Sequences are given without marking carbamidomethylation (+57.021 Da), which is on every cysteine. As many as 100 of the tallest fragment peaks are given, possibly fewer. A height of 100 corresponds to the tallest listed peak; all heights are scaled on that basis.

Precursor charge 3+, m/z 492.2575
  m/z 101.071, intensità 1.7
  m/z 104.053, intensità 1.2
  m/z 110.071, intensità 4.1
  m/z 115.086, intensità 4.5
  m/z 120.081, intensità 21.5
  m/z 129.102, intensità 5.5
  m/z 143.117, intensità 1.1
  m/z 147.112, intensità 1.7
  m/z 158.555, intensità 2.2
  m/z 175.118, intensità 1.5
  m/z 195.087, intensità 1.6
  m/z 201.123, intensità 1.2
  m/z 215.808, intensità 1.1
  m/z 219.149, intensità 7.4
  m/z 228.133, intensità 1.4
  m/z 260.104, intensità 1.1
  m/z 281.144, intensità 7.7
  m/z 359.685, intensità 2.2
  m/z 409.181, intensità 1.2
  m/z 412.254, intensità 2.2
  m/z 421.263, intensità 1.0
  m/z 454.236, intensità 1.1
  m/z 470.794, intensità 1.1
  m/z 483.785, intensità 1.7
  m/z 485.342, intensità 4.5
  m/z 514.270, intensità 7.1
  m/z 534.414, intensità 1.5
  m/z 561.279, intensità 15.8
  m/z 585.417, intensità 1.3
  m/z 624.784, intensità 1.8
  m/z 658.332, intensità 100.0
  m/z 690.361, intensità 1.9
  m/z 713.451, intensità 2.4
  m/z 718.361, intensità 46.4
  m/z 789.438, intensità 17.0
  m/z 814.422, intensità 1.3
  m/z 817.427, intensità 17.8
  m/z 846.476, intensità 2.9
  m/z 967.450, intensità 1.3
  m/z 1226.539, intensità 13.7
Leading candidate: RGGVSGFGVPPASMR
Estimated probability: 90%
Error: -0.3 ppm
Matched intensity: 77%
Backbone bonds with an ion: 6 of 14
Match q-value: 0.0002
Protein match: Derlin-1 (DERL1, Q9BUN8)
Protein's organism: Homo sapiens
Identified fragments: 175.118 y1 | 561.279 y5 | 281.144 y5(2+) | 658.332 y6 | 814.422 y8 | 514.270 b6 | 718.361 b8 | 359.685 b8(2+) | 817.427 b9 | 690.361 a8 | 789.438 a9 | 104.053 imm. M | 120.081 imm. F

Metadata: Source species: Homo sapiens. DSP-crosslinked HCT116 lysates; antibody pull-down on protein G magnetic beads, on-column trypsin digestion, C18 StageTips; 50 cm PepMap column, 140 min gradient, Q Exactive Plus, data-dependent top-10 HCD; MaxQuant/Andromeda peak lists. The sample: strain: HCT116; material: cells; treatment: DSP crosslinking; extract: immunoprecipitation, on-bead tryptic digest. Proteolysis: trypsin. Mass spectrometer used: Q Exactive Plus. Fragment m/z values are singly charged equivalents where a charge could be assigned, and as recorded otherwise.